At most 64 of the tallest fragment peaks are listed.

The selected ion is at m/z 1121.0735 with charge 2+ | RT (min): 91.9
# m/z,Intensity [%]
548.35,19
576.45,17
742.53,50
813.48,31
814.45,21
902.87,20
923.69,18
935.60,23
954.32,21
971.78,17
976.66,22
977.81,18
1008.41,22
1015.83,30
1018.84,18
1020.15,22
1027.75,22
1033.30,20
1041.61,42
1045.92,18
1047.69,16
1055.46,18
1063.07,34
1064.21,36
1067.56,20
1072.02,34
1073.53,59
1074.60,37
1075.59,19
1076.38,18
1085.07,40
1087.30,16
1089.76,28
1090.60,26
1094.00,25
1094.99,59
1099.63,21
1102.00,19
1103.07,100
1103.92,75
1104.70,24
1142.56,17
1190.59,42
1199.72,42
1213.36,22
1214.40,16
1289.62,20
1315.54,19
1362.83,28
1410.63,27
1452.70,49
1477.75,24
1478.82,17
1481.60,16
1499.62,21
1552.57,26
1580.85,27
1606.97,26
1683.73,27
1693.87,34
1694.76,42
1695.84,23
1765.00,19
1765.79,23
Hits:
- M(+31.99)TLVASEDYGDTLAAIQGLLK	leaning, 80%
- another sequence or form	doubtful, 20%
Neutral mass: 2240.132 Da
Assigned peaks:
y7 742.53
y16 isotope 1694.76
y12 1199.72
y16 1693.87
y8 813.48
y13 1362.83
b16 1683.73
b13-H2O 1410.63
y15 1606.97
y14 1477.75
y10 1027.75
y8 isotope 814.45
b14 1499.62
b12 1315.54
y17 1765.00
b5 548.35
y18-H2O++ 923.69
y11 1142.56
y14 isotope 1478.82
b14-H2O 1481.60

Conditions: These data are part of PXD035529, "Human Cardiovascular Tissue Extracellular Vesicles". Sample details: organism: Homo sapiens; material: carotid artery tissue extracellular vesicles. The sample was digested using trypsin. The instrument was Orbitrap Fusion Lumos, and the fragmentation method was CID. Fragment masses are of low resolution, good to about 0.5 m/z.